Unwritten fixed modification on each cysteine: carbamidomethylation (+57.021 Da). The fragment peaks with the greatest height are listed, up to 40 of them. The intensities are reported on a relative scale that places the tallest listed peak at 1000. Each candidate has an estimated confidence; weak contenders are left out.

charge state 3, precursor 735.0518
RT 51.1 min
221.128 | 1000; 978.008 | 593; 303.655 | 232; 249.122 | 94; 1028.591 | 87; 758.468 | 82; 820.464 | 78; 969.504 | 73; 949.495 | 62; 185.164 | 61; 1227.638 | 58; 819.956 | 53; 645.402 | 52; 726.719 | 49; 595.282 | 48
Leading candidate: TFGGSDGYKYVNGVLDKLAAK - 90%
Modifications: none | Molecular formula: C100H155N25O31 | Monoisotopic mass: 2202.1321 Da | Share of listed intensity explained: 81% | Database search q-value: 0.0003
Assigned peaks:
758.468	y7
1028.591	y10
819.956	y15(2+)
949.495	y18(2+)
978.008	y19(2+)
249.122	b2
969.504	y19-17(2+)
221.128	a2
820.464	y15(2+) M+1

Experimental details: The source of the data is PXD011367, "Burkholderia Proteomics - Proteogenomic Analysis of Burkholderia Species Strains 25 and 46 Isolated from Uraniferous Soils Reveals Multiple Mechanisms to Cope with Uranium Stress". The material is from Burkholderia sp. H5.7(2011). Recorded for this sample: strain: SRS-46; genome: SAMN08567954; material: cells; treatment: uranyl nitrate; dose: 1000 µM uranium; time: 1 day; medium: 4 M medium with 0.04% yeast extract. Peptides were generated by digestion with trypsin. Instrument: Q Exactive.